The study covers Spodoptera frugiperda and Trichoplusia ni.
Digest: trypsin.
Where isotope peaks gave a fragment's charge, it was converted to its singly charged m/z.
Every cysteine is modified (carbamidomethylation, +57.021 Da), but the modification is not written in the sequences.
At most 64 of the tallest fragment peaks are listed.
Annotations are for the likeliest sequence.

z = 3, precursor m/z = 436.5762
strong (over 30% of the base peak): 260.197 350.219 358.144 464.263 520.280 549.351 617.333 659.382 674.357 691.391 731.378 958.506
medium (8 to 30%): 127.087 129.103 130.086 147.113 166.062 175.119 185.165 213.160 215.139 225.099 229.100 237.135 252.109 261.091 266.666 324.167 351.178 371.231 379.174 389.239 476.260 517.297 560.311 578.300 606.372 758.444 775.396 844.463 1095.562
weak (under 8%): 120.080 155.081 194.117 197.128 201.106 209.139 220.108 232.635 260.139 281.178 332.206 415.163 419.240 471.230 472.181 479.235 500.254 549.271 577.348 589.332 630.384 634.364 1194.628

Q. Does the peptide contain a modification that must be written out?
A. The answer is no.

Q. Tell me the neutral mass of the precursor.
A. 1306.707 Da. Working: subtract the proton mass 1.00728 from the m/z, then multiply by 3.

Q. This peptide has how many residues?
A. 12 amino acid residues.

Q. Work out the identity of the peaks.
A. 127.087 [int(GP-CO)], 129.103 [y1-H2O+], 130.086 [y1-NH3+], 147.113 [y1+], 155.081 [int(GP)], 185.165 [a2+], 201.106 [int(PM-CO)], 209.139 [int(VH-CO)], 213.160 [b2+], 229.100 [int(PM)], 232.635 [b4++], 237.135 [int(VH)], 252.109 [int(HN)], 260.197 [y2+], 261.091 [int(ME)], 332.206 [b3-H2O+], 350.219 [b3+], 351.178 [int(VHN)], 358.144 [int(PME)], 371.231 [y3-H2O+], 389.239 [y3+], 415.163 [int(GPME)], 464.263 [b4+], 471.230 [int(PMEI)], 520.280 [y4+], 549.351 [a5+], 577.348 [b5+], 606.372 [a6+], 617.333 [y5+], 634.364 [b6+], 674.357 [y6+], 691.391 [b7+], 731.378 [y7+], 844.463 [y8+], 958.506 [y9+], 1095.562 [y10+], 1194.628 [y11+]

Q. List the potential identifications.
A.
1) IVHNLGGPMEIK (99%)

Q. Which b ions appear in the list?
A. b2, b3, b4, b5, b6 and b7.

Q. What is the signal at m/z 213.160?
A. At m/z 213.160 the ion is b2+, which denotes the first 2 residues (IV), charge 1+.